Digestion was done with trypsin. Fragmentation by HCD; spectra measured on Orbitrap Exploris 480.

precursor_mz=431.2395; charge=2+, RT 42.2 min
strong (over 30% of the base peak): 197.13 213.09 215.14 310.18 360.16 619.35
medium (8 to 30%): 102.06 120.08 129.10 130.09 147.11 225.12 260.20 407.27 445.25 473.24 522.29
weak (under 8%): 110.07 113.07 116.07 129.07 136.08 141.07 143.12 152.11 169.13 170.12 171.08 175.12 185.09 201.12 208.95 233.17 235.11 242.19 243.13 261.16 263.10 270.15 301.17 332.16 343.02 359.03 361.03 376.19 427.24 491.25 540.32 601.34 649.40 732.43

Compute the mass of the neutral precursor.
860.464 Da, the result of (m/z minus 1.00728) times 2.

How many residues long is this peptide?
It has 7 residues.

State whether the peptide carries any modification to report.
Yes, report deamidation on N4.

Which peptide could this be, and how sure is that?
#1 ELPN(deam)FLK - almost certain, 99%

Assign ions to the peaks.
a(1) (102.06) | imm. F (120.08) | y(1)-H2O (129.10) | y(1)-NH3 (130.09) | y(1) (147.11) | int(PN(deam)-CO) (185.09) | int(PN(deam)) (213.09) | a(2) (215.14) | b(2)-H2O (225.12) | int(FL-CO) (233.17) | int(N(deam)F-CO) (235.11) | y(2)-H2O (242.19) | b(2) (243.13) | y(2) (260.20) | int(FL) (261.16) | int(N(deam)F) (263.10) | y(5)^2 (310.18) | int(PN(deam)F) (360.16) | int(N(deam)FL) (376.19) | y(3) (407.27) | int(LPN(deam)F) (473.24) | y(4) (522.29) | y(5) (619.35) | y(6) (732.43)